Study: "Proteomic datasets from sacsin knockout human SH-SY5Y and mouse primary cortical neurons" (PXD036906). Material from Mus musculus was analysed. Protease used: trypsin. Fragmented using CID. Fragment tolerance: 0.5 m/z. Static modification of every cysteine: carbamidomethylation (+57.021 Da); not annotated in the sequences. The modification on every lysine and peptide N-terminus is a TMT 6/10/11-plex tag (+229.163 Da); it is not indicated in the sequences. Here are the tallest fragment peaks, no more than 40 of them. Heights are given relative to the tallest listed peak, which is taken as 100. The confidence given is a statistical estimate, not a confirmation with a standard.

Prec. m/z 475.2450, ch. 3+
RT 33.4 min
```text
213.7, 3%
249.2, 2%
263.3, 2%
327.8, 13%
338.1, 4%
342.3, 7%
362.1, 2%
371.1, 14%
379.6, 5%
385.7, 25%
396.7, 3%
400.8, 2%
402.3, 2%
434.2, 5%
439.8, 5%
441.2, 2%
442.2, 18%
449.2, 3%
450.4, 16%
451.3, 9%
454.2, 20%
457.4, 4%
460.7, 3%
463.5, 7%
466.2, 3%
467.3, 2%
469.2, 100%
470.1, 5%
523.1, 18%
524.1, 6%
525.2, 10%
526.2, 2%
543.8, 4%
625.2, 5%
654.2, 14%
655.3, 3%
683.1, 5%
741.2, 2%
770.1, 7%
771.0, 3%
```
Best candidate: VPVESCGQYR - secure, 99%
Molecular formula: C58[13C]4H99N16[15N]O19S
Theoretical neutral mass: 1422.7128 Da
Backbone bonds with an ion: 7 of 9
From protein: Plexin-A4 (Plxna4, Q80UG2)
Protein positions: 504-513
Taxon: Mus musculus
Order not shown by the fragments: V1-V3
Peak labels: y2 (338.1) | y3 (466.2) | y4 (523.1) | y5 (683.1) | y6 (770.1) | y6++ (385.7) | y7++ (450.4) | b3 (525.2) | b4 (654.2) | b4++ (327.8) | b5 (741.2) | b5++ (371.1) | b8++ (543.8) | b9++ (625.2) | b6-H2O++ (442.2) | precursor-H2O+++ (469.2) | y4 M+1 (524.1) | b3 M+1 (526.2) | b4 M+1 (655.3) | y6 M+1 (771.0)